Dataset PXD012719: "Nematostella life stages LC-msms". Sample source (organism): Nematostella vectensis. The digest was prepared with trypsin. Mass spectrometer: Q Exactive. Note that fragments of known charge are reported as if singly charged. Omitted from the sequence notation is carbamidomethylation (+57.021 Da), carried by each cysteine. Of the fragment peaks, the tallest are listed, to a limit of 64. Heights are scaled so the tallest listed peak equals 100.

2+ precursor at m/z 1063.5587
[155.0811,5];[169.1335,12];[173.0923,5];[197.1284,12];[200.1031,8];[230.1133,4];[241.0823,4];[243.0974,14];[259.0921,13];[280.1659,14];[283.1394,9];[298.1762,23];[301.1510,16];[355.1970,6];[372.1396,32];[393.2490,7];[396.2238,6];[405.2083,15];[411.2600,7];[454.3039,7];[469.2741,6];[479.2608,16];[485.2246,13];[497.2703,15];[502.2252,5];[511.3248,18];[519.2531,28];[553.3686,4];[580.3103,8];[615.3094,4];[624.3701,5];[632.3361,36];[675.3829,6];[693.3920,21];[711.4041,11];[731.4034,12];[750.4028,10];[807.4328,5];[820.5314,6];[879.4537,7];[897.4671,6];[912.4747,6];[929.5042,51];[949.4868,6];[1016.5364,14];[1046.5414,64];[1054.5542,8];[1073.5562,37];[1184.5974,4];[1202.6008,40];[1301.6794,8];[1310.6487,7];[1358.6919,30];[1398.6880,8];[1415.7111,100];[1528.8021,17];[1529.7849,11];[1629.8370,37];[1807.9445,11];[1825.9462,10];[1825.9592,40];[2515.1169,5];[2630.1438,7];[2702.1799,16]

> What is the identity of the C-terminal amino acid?
Lysine, written K.

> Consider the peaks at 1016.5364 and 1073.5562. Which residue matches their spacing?
Taking the difference yields 57.0198, in agreement with glycine (G), residue mass 57.0215.

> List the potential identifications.
AGATPVTLGGVEGSPTVLNSNGK - confident

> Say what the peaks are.
m/z 405.2083: y4
m/z 519.2531: y5
m/z 632.3361: y6
m/z 731.4034: y7
m/z 929.5042: y9
m/z 1016.5364: y10
m/z 1073.5562: y11
m/z 1202.6008: y12
m/z 1301.6794: y13
m/z 1358.6919: y14
m/z 1415.7111: y15
m/z 1528.8021: y16
m/z 1629.8370: y17
m/z 1825.9592: y19
m/z 200.1031: b3
m/z 301.1510: b4
m/z 497.2703: b6
m/z 711.4041: b8
m/z 502.2252: y5-NH3
m/z 615.3094: y6-NH3
m/z 912.4747: y9-NH3
m/z 1184.5974: y12-H2O
m/z 1398.6880: y15-NH3
m/z 1807.9445: y19-H2O
m/z 283.1394: b4-H2O
m/z 479.2608: b6-H2O
m/z 580.3103: b7-H2O
m/z 693.3920: b8-H2O
m/z 807.4328: b10-H2O
m/z 469.2741: a6
m/z 1054.5542: p-H2O^2+
m/z 155.0811: internal-AT-H2O
m/z 169.1335: internal-PV-CO
m/z 173.0923: internal-AT
m/z 197.1284: internal-PV
m/z 230.1133: internal-GAT
m/z 280.1659: internal-TPV-H2O
m/z 298.1762: internal-TPV
m/z 411.2600: internal-PVTL

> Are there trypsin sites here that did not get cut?
Zero.

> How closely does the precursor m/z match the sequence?
Since the calculated m/z is 1063.5580, the error works out to +0.6 ppm.

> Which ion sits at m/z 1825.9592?
The ion observed at m/z 1825.9592 is y19. It represents the last 19 residues (PVTLGGVEGSPTVLNSNGK), charge 1+.